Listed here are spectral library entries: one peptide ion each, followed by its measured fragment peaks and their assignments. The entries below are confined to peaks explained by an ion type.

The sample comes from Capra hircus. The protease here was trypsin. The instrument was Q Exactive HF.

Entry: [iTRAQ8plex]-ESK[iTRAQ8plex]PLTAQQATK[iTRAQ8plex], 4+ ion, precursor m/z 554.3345
MZ=101.071|INT=23 Imm-Q
MZ=173.092|INT=6 TA internal
MZ=183.149|INT=11 PL-CO internal
MZ=200.103|INT=6 AQ internal
MZ=211.144|INT=6 PL internal
MZ=294.181|INT=12 PLT-H2O internal
MZ=305.208|INT=11 intact tag
MZ=312.192|INT=7 PLT internal
MZ=434.251|INT=15 b1+
MZ=451.315|INT=23 y1+
MZ=468.288|INT=14 b3-H2O++
MZ=477.293|INT=100 b3++
MZ=521.283|INT=7 b2+
MZ=525.819|INT=5 b4++
MZ=552.362|INT=25 y2+
MZ=582.362|INT=18 b5++
MZ=623.398|INT=15 y3+
MZ=623.881|INT=19 b6-H2O++
MZ=632.886|INT=12 b6++
MZ=668.405|INT=9 b7++
MZ=732.433|INT=6 b8++
Estimated confidence: 99%

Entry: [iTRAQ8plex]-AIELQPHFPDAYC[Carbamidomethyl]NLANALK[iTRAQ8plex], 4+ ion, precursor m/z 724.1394
MZ=110.071|INT=30 Imm-H
MZ=133.043|INT=47 Imm-C(cam)
MZ=136.076|INT=96 Imm-Y
MZ=186.087|INT=20 AN internal
MZ=376.245|INT=39 b1+
MZ=451.315|INT=100 y1+
MZ=489.331|INT=41 b2+
MZ=547.318|INT=61 b7++
MZ=564.397|INT=59 y2+
MZ=618.374|INT=45 b3+
MZ=620.850|INT=73 b8++
MZ=635.433|INT=19 y3+
MZ=726.889|INT=38 b10++
MZ=731.460|INT=33 b4+
MZ=732.447|INT=19 y4-NH3+
MZ=749.485|INT=30 y4+
MZ=762.408|INT=63 b11++
MZ=820.512|INT=31 y5+
MZ=843.943|INT=32 b12++
MZ=859.509|INT=69 b5+
MZ=980.977|INT=26 b14++
MZ=1240.689|INT=25 b8+
Estimated confidence: 99%

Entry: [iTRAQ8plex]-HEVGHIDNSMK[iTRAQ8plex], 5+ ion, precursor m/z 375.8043
MZ=102.055|INT=5 Imm-E
MZ=104.053|INT=29 Imm-M
MZ=110.071|INT=100 Imm-H
MZ=167.093|INT=11 GH-CO internal
MZ=195.088|INT=5 GH internal
MZ=221.638|INT=23 b1++
MZ=286.159|INT=14 b2++
MZ=305.209|INT=12 intact tag
MZ=335.693|INT=5 b3++
MZ=364.206|INT=6 b4++
MZ=364.861|INT=13 b7+++
MZ=402.876|INT=5 b8+++
MZ=414.275|INT=5 a1+
MZ=432.734|INT=25 b5++
MZ=442.268|INT=13 b1+
MZ=451.315|INT=19 y1+
MZ=546.794|INT=10 b7++
MZ=571.309|INT=8 b2+
MZ=603.814|INT=7 b8++
MZ=670.380|INT=7 b3+
MZ=727.407|INT=15 b4+
Estimated confidence: 99%

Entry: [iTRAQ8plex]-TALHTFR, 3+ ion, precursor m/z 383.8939
MZ=110.071|INT=100 Imm-H
MZ=112.087|INT=3 Imm-R-NH3
MZ=158.092|INT=6 y1-NH3+
MZ=175.119|INT=22 y1+
MZ=221.128|INT=12 TF-CO internal
MZ=239.114|INT=9 HT internal
MZ=249.124|INT=3 TF internal
MZ=251.151|INT=5 LH internal
MZ=271.646|INT=11 y4-H2O++
MZ=280.651|INT=8 y4++
MZ=305.161|INT=4 y2-NH3+
MZ=322.188|INT=10 y2+
MZ=406.259|INT=21 b1+
MZ=423.235|INT=31 y3+
MZ=459.283|INT=9 b2-H2O+
MZ=477.294|INT=23 b2+
MZ=542.284|INT=5 y4-H2O+
MZ=543.273|INT=3 y4-NH3+
MZ=560.294|INT=19 y4+
MZ=562.388|INT=3 a3+
MZ=590.376|INT=5 b3+
MZ=673.380|INT=4 y5+
Estimated confidence: 99%

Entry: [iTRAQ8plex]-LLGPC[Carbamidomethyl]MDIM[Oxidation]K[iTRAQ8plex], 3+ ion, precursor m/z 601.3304
MZ=104.053|INT=20 Imm-M
MZ=127.087|INT=10 GP-CO internal
MZ=133.043|INT=11 Imm-C(cam)
MZ=155.082|INT=8 GP internal
MZ=230.096|INT=12 PC[Carbamidomethyl]-CO internal
MZ=258.091|INT=14 PC[Carbamidomethyl] internal
MZ=305.208|INT=30 intact tag
MZ=315.112|INT=12 GPC[Carbamidomethyl] internal
MZ=390.298|INT=16 a1+
MZ=418.293|INT=100 b1+
MZ=451.315|INT=42 y1+
MZ=503.382|INT=10 a2+
MZ=504.158|INT=14 PC[Carbamidomethyl]MD internal
MZ=531.377|INT=47 b2+
MZ=534.352|INT=38 y2-CH4SO+
MZ=588.399|INT=61 b3+
MZ=598.351|INT=20 y2+
MZ=647.439|INT=8 y3-CH4SO+
MZ=762.461|INT=10 y4-CH4SO+
MZ=817.490|INT=8 a5+
MZ=845.478|INT=13 b5+
MZ=1091.547|INT=19 b7+
Estimated confidence: 99%

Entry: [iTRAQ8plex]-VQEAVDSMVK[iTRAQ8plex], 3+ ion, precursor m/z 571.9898
MZ=101.071|INT=16 Imm-Q
MZ=102.055|INT=23 Imm-E
MZ=104.053|INT=54 Imm-M
MZ=203.066|INT=10 DS internal
MZ=376.283|INT=10 a1+
MZ=404.277|INT=96 b1+
MZ=451.314|INT=100 y1+
MZ=532.335|INT=54 b2+
MZ=550.382|INT=62 y2+
MZ=633.383|INT=11 a3+
MZ=661.378|INT=95 b3+
MZ=681.417|INT=8 y3+
MZ=704.416|INT=10 a4+
MZ=732.415|INT=79 b4+
MZ=831.480|INT=14 b5+
MZ=883.481|INT=8 y5+
MZ=946.511|INT=25 b6+
MZ=1015.536|INT=20 b7-H2O+
MZ=1033.540|INT=14 b7+
Estimated confidence: 99%